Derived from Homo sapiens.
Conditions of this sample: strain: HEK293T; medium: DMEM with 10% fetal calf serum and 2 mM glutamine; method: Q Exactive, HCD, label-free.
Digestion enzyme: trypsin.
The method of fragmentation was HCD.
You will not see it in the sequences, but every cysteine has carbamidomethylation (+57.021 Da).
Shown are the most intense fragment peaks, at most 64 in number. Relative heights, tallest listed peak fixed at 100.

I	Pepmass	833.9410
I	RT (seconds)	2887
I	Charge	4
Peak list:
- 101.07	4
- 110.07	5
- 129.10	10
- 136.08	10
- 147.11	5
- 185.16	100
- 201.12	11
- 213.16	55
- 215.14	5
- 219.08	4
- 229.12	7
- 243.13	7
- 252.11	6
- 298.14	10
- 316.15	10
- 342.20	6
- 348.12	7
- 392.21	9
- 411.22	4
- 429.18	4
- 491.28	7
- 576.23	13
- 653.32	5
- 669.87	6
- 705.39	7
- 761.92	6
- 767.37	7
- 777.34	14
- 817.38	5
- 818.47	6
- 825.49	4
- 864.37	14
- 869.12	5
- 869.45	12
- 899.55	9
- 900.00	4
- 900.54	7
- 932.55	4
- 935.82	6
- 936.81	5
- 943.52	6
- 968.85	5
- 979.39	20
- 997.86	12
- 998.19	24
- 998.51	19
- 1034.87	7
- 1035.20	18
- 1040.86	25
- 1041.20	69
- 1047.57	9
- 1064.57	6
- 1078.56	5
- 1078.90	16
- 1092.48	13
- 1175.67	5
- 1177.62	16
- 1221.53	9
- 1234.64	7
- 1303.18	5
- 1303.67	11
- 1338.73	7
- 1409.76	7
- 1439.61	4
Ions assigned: 147.11 = y1 +K, 392.21 = y4 +SSA, 491.28 = y5 +V, 932.55 = y9, 1047.57 = y10 +D, 1175.67 = y11 +K, 1338.73 = y12 +Y, 669.87 = y12^2, 1409.76 = y13 +A, 705.39 = y13^2, 761.92 = y14^2 +I, 818.47 = y15^2 +L, 900.00 = y16^2 +Y, 943.52 = y17^2 +S, 1064.57 = y19^2 +NQ, 1177.62 = y21^2 +PE, 1234.64 = y22^2 +N, 1303.18 = y23^2 +H, 869.12 = y23^3, 935.82 = y25^3 +TV, 968.85 = y26^3 +V, 997.86 = y27^3 +S, 1040.86 = y28^3 +E, 1078.56 = y29^3 +L, 213.16 = b2 +VL, 342.20 = b3 +E, 129.10 = y1-H2O, 201.12 = y2-NH3, 411.22 = b4-H2O, 185.16 = a2, 215.14 = LE-CO internal, 243.13 = LE internal, 252.11 = HN internal, 298.14 = ESV-H2O internal, 316.15 = ESV internal, 101.07 = imm. Q, 110.07 = imm. H, 136.08 = imm. Y, 869.45 = y23^3 M+1, 998.19 = y27^3 M+1, 1041.20 = y28^3 M+1, 1078.90 = y29^3 M+1, 1303.67 = y23^2 M+1
Possible identities: {"VLESVTVHNPENQSYLIAYKDSQLIVSSAK": "99%"}
Chemical formula: C148H238N38O49
Calculated mass: 3331.7300 Da
Precursor error: +1.5 ppm
Share of listed intensity explained: 74%
Protein's organism: Homo sapiens
Order not shown by the fragments: T6-V7, P10-E11, N12-Q13, S22-I25, S27-A29